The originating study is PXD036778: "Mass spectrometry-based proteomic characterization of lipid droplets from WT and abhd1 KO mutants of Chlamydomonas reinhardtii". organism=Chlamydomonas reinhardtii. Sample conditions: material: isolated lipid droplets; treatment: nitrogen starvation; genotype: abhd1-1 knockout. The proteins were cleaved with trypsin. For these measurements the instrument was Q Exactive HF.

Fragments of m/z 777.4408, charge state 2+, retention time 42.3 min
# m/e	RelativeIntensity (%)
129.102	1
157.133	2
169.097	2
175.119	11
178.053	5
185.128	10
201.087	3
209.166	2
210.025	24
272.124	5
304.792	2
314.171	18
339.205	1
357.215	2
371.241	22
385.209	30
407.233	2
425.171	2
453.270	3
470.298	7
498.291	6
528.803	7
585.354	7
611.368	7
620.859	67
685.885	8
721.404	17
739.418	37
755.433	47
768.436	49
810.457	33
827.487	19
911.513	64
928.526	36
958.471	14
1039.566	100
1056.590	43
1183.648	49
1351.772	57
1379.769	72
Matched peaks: y1 175.119, y3 371.241, y8 827.487, y9 928.526, y10 1056.590, y10++ 528.803, y12++ 620.859, b2 185.128, b3 314.171, b4 385.209, b5 498.291, b12 1183.648, b14 1379.769, y5-NH3 611.368, y7-NH3 739.418, y8-NH3 810.457, y9-NH3 911.513, y10-NH3 1039.566, a2 157.133, a4 357.215, a5 470.298, a14 1351.772, p-H2O++ 768.436, AE internal 201.087, AEA internal 272.124
Assignment: LAEALQTAGATRPVR
Conf.: 99%
Chemical formula: C66H116N22O21
Monoisotopic mass: 1552.8685 Da
Error: -1.0 ppm
Share of listed intensity explained: 85%
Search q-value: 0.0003
Measured neutral mass: 1552.867 Da